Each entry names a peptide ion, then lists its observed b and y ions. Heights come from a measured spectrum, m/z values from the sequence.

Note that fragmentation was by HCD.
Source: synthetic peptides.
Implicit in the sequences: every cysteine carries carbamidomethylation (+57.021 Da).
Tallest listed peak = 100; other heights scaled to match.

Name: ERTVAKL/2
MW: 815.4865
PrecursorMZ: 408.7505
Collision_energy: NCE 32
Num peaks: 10
132.10 17 y1
260.20 12 y2
286.15 7 b2
331.23 2 y3
343.20 4 b6++
344.23 2 y6++
387.20 11 b3
486.27 29 b4
557.30 100 b5
685.40 34 b6

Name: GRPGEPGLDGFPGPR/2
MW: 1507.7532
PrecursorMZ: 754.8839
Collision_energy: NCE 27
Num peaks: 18
175.12 5 y1
214.13 26 b2
272.17 2 y2
426.25 9 y4
497.25 35 b5
506.76 6 y10++
573.31 2 y5
590.79 2 b12++
630.34 100 y6
648.32 23 y13++
651.32 2 b7
745.36 9 y7
879.43 86 b9
936.45 3 b10
1012.52 51 y10
1083.52 24 b11
1237.60 5 b13
1295.64 44 y13

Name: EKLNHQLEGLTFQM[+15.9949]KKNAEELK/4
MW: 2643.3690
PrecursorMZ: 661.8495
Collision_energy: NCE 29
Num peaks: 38
147.11 40 y1
258.14 11 b2
260.20 51 y2
311.67 9 b5++
371.23 14 b3
375.70 29 b6++
389.24 11 y3
432.24 23 b7++
461.24 6 y11+++
485.27 3 b4
494.93 11 y12+++
496.76 26 b8++
525.27 14 b9++
532.62 6 y13+++
551.63 6 y14+++
581.81 20 b10++
589.32 14 y5
605.31 20 b15+++
617.83 17 y10++
622.33 26 b5
632.34 20 b11++
691.36 46 y11++
703.36 23 y6
720.71 20 y18+++
741.88 80 y12++
750.39 6 b6
758.72 20 y19+++
795.73 6 b20+++
796.42 57 y20+++
798.43 14 y13++
826.94 100 y14++
831.46 20 y7
833.43 11 b21+++
843.42 9 b14++
891.46 86 y15++
948.00 43 y16++
959.55 9 y8
1012.03 9 y17++

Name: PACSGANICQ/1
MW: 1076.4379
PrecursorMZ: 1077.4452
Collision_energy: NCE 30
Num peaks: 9
169.10 7 b2
307.11 61 y2
329.13 53 b3
416.16 15 b4
473.18 10 b5
544.22 62 b6
658.26 100 b7
771.35 74 b8
931.38 22 b9

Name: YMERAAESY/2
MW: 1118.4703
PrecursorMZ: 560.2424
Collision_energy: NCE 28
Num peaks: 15
182.08 60 y1
269.11 56 y2
295.11 8 b2
361.67 3 b6++
398.16 2 y3
426.19 7 b7++
469.71 7 b8++
580.25 5 b4
651.29 6 b5
696.33 7 y6
722.33 25 b6
825.37 57 y7
851.37 100 b7
938.40 58 b8
956.41 27 y8

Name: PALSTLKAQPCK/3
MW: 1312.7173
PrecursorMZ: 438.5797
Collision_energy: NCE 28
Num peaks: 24
147.11 11 y1
169.10 48 b2
282.18 12 b3
307.14 8 y2
366.20 12 y6++
369.21 6 b4
391.74 2 b8++
404.20 60 y3
422.74 7 y7++
455.77 5 b9++
470.26 6 b5
473.26 14 y8++
504.30 2 b10++
516.78 61 y9++
532.25 4 y4
573.32 87 y10++
583.34 3 b6
603.29 39 y5
608.84 100 y11++
731.39 24 y6
844.47 7 y7
910.54 3 b9
945.52 8 y8
1032.55 12 y9